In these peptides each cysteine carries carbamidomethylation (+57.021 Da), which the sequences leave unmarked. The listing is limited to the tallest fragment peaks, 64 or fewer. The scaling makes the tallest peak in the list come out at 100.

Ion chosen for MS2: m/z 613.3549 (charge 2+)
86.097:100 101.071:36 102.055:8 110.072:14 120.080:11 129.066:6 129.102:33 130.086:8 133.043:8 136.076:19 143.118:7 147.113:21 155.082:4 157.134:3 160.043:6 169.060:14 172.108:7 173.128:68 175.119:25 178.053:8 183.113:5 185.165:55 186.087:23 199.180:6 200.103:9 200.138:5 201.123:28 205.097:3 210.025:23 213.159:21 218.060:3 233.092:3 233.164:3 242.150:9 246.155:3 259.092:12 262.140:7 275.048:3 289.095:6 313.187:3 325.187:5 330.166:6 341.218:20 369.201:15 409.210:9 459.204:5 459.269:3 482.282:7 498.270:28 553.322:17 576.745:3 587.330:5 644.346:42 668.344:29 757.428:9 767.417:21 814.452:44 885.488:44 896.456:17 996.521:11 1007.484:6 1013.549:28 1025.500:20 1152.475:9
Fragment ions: 175.119: y1 +R; 246.155: y2 +A; 459.269: y4 +NV; 587.330: y5 +Q; 644.346: y6 +G; 757.428: y7 +L; 814.452: y8 +G; 885.488: y9 +A; 1013.549: y10 +Q; 213.159: b2 +VI; 341.218: b3 +Q; 996.521: y10-NH3; 185.165: a2; 242.150: AGL internal; 313.187: IQA internal; 86.097: L/I immonium; 101.071: Q immonium
Candidates:
- VIQAGLGQNVAR | 0.99
PTMs: none | Calculated monoisotopic mass: 1224.6939 Da | Precursor error: +1.1 ppm | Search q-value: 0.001 | Observed mass: 1224.695 Da | Cleavage: one end was not made by the enzyme

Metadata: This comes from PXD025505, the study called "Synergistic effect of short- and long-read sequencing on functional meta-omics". Recorded for this sample: organism: human gut metagenome; material: feces; clinical group: healthy; extract: protein fraction from sequential DNA/RNA/protein extraction, in-gel tryptic digest. The protease here was trypsin. Recorded on Q Exactive HF.